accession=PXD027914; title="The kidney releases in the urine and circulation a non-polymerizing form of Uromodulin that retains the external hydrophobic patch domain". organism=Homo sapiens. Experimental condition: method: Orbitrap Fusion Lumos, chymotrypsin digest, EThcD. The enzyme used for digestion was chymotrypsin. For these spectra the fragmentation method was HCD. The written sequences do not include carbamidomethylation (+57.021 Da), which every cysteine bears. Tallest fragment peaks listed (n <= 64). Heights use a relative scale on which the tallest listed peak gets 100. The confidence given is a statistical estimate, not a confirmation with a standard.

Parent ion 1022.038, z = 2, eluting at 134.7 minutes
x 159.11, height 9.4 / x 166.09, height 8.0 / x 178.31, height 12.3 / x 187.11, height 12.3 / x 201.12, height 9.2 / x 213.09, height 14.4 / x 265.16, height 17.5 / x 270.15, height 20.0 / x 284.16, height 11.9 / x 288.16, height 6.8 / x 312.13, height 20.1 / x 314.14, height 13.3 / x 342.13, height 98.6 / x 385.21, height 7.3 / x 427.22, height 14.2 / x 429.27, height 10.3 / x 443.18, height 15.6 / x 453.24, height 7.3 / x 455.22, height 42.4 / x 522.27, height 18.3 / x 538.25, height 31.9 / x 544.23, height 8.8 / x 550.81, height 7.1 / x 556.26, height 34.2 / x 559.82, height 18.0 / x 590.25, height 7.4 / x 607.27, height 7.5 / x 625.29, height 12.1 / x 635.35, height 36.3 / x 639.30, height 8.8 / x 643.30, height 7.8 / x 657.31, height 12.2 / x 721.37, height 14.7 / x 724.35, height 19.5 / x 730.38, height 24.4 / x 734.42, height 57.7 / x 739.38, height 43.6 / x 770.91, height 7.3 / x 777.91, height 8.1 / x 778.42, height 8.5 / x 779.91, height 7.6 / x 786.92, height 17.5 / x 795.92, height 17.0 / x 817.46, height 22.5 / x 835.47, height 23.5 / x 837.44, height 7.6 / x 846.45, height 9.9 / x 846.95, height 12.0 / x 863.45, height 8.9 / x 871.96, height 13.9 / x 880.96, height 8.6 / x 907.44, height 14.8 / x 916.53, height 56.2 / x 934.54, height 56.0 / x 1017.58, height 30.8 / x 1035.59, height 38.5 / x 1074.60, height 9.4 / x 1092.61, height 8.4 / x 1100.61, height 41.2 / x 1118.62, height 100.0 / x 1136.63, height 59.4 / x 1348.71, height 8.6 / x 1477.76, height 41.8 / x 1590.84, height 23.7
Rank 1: SSHPIIVTVTTPDEITSVF (99%)
Chemical formula: C92H147N21O31; Explained intensity: 78%; Backbone bonds with an ion: 14 of 18; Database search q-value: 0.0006; Species: Homo sapiens; Peptide ends: one end was not made by the enzyme; Order not fixed by the main ion series: S1-H3, P4-I5, P12-D13
Annotation:
x 159.11, height 9.4, ion internal SV-CO / x 166.09, height 8.0, ion y1 / x 178.31, height 12.3, ion ? / x 187.11, height 12.3, ion internal SV / x 201.12, height 9.2, ion internal VT / x 213.09, height 14.4, ion internal PD / x 265.16, height 17.5, ion y2 / x 270.15, height 20.0, ion internal TSV-H2O / x 284.16, height 11.9, ion ? / x 288.16, height 6.8, ion internal TSV / x 312.13, height 20.1, ion b3 / x 314.14, height 13.3, ion internal TPD / x 342.13, height 98.6, ion internal PDE / x 385.21, height 7.3, ion ? / x 427.22, height 14.2, ion ? / x 429.27, height 10.3, ion ? / x 443.18, height 15.6, ion internal TPDE / x 453.24, height 7.3, ion y4 / x 455.22, height 42.4, ion internal PDEI / x 522.27, height 18.3, ion b5 / x 538.25, height 31.9, ion ? / x 544.23, height 8.8, ion ? / x 550.81, height 7.1, ion ? / x 556.26, height 34.2, ion internal PDEIT / x 559.82, height 18.0, ion b11-H2O 2+ / x 590.25, height 7.4, ion ? / x 607.27, height 7.5, ion ? / x 625.29, height 12.1, ion ? / x 635.35, height 36.3, ion b6 / x 639.30, height 8.8, ion ? / x 643.30, height 7.8, ion internal PDEITS / x 657.31, height 12.2, ion ? / x 721.37, height 14.7, ion ? / x 724.35, height 19.5, ion ? / x 730.38, height 24.4, ion b14-H2O 2+ / x 734.42, height 57.7, ion b7 / x 739.38, height 43.6, ion b14 2+ / x 770.91, height 7.3, ion ? / x 777.91, height 8.1, ion ? / x 778.42, height 8.5, ion ? / x 779.91, height 7.6, ion ? / x 786.92, height 17.5, ion b15-H2O 2+ / x 795.92, height 17.0, ion b15 2+ / x 817.46, height 22.5, ion b8-H2O / x 835.47, height 23.5, ion b8 / x 837.44, height 7.6, ion b16-H2O 2+ / x 846.45, height 9.9, ion b16 2+ / x 846.95, height 12.0, ion b16 2+ iso1 / x 863.45, height 8.9, ion ? / x 871.96, height 13.9, ion ? / x 880.96, height 8.6, ion b17-H2O 2+ / x 907.44, height 14.8, ion y8 / x 916.53, height 56.2, ion b9-H2O / x 934.54, height 56.0, ion b9 / x 1017.58, height 30.8, ion b10-H2O / x 1035.59, height 38.5, ion b10 / x 1074.60, height 9.4, ion ? / x 1092.61, height 8.4, ion ? / x 1100.61, height 41.2, ion ? / x 1118.62, height 100.0, ion b11-H2O / x 1136.63, height 59.4, ion b11 / x 1348.71, height 8.6, ion b13 / x 1477.76, height 41.8, ion b14 / x 1590.84, height 23.7, ion b15